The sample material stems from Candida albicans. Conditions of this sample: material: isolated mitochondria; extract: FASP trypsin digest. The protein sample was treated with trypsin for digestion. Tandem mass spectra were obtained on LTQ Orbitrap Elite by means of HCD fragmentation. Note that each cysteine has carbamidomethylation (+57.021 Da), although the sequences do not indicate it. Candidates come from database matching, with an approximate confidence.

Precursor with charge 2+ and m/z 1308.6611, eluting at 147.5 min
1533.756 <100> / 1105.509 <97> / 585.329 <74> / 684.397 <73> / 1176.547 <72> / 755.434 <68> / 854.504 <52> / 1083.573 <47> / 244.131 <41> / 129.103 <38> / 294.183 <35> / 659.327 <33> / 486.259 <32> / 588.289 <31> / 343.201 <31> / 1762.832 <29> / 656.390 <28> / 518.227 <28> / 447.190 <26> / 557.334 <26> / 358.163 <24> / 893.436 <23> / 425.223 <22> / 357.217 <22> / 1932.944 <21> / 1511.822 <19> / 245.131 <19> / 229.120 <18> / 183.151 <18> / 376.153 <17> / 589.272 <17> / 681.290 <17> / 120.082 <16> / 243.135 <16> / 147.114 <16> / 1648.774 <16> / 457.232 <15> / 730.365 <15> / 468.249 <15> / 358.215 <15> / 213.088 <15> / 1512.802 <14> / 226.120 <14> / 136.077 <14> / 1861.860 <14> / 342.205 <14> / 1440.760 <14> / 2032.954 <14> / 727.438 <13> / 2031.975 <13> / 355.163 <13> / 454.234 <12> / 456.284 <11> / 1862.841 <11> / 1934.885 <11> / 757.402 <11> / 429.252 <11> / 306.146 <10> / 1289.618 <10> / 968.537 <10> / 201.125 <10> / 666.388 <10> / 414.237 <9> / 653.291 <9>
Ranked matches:
  KDIEVVAVNDPFIAPDYAAYMFK: almost certain
Theoretical neutral mass: 2615.2982 Da
Bond coverage: 18 of 22
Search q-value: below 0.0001
Precursor neutral mass: 2615.308 Da
Order not fixed by the main ion series: K1-D2, P11-I13, P15-D16
Peak annotations: imm. F at 120.082, y1-H2O at 129.103, imm. Y at 136.077, y1 at 147.114, int. DI-CO at 201.125, int. DP at 213.088, b2-H2O at 226.120, int. DI at 229.120, int. IE at 243.135, b2 at 244.131, int. PF at 245.131, y2 at 294.183, int. YAA at 306.146, int. IEV at 342.205, b3 at 357.217, int. DIE at 358.163, int. PFI at 358.215, int. PDY at 376.153, y3 at 425.223, int. PFIA at 429.252, int. APDY at 447.190, int. DIEV at 457.232, b4-H2O at 468.249, b4 at 486.259, int. PDYAA at 518.227, a5 at 557.334, b5 at 585.329, y4 at 588.289, y5 at 659.327, b6-H2O at 666.388, int. PDYAAY at 681.290, b6 at 684.397, a7 at 727.438, y6 at 730.365, b7 at 755.434, b8 at 854.504, y7 at 893.436, b10 at 1083.573, y9 at 1105.509, y10 at 1176.547, b14 at 1511.822, y13 at 1533.756, y14 at 1648.774, y15 at 1762.832, y17 at 1932.944